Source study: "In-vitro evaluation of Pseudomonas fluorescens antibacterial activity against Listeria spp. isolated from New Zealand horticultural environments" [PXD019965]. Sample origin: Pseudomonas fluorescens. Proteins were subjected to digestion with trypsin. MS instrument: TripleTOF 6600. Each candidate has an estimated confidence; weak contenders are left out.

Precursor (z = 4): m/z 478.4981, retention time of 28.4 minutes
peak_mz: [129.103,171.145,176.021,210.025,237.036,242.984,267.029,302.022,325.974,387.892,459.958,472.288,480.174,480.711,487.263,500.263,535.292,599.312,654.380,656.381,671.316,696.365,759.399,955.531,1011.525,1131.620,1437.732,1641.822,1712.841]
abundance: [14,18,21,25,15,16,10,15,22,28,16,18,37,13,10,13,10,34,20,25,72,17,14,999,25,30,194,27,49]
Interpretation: VVAPEQGQYKHQTSNPK
ID confidence: 0.60
Neutral mass: 1909.963 Da
Labelled peaks: y1-H2O 129.103; y14 1641.822; y15 1712.841